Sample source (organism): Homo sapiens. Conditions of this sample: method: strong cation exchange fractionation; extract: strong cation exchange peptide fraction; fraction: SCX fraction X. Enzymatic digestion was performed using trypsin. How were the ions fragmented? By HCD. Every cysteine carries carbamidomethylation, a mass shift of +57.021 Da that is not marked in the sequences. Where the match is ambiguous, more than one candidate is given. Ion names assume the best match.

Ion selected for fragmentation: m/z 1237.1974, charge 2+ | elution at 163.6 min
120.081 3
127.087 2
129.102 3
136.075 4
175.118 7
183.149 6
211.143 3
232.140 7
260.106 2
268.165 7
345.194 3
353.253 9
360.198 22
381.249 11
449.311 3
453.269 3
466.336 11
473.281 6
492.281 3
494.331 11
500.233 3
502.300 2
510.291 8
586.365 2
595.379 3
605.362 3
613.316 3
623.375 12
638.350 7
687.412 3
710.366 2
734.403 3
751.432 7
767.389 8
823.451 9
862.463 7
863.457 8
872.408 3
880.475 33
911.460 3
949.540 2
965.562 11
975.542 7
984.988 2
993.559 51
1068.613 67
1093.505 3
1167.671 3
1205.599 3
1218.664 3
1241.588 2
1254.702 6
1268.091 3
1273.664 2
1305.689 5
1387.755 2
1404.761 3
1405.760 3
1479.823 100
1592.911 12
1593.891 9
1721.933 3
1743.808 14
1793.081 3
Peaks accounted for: 175.12 is y1 +R, 232.14 is y2 +G, 360.20 is y4 +GA, 473.28 is y5 +L, 586.37 is y6 +L, 687.41 is y7 +T, 1068.61 is y11, 1167.67 is y12 +V, 1254.70 is y13 +S, 1479.82 is y15 +PQ, 1592.91 is y16 +I, 268.17 is b3 +LGP, 381.25 is b4 +L, 494.33 is b5 +L, 623.38 is b6 +E, 751.43 is b7 +Q, 880.48 is b8 +E, 993.56 is b9 +I, 1218.66 is b11 +PQ, 1305.69 is b12 +S, 1404.76 is b13 +V, 605.36 is b6-18, 734.40 is b7-17, 862.46 is b8-18, 863.46 is b8-17, 975.54 is b9-18, 353.25 is a4, 466.34 is a5, 595.38 is a6, 965.56 is a9, 183.15 is internal PL-28, 211.14 is internal PL, 453.27 is internal PLLE, 500.23 is internal LEQE, 710.37 is internal PLLEQE, 1405.76 is b13 M+1
Best match: LGPLLEQEIPQSVPGVQTLLGAGR with an M+1 precursor - highly likely, 90%
PTMs: none
Monoisotopic mass: 2471.3748 Da
Share of listed intensity explained: 80%
Bond coverage: 16 of 23
Order not shown by the fragments: L1-P3, P10-Q11, P14-Q17, G21-A22